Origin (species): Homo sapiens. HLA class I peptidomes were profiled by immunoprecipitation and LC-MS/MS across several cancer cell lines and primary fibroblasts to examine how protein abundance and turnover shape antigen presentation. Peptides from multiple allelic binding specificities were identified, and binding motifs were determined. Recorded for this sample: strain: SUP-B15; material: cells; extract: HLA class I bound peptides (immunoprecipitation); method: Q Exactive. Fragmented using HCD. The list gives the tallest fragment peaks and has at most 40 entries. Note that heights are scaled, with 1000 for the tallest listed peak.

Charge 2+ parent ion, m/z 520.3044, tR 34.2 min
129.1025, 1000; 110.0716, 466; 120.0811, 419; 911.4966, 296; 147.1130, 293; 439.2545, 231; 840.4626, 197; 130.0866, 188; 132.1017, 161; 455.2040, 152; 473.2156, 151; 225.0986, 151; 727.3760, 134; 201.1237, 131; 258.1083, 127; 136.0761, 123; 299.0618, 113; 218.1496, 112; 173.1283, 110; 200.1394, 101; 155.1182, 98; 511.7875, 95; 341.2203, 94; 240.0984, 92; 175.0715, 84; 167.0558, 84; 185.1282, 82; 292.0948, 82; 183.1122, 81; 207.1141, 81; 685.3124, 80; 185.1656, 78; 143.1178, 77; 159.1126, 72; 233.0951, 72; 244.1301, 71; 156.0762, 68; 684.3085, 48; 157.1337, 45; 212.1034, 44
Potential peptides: {"KAINTFFAK": 0.99}
Chemical formula: C50H78N12O12
Bonds covered: 5 of 8
Source protein: La-related protein 4 (LARP4, Q71RC2)
Taxon: Homo sapiens
Precursor neutral mass: 1038.594 Da
Order taken from the database: N4-F7
Peak labels: 147.1130 y1 +K; 218.1496 y2 +A; 727.3760 y6; 840.4626 y7 +I; 911.4966 y8 +A; 200.1394 b2 +KA; 129.1025 y1-18; 130.0866 y1-17; 201.1237 y2-17; 183.1122 b2-17; 511.7875 precursor-17^2; 120.0811 immonium F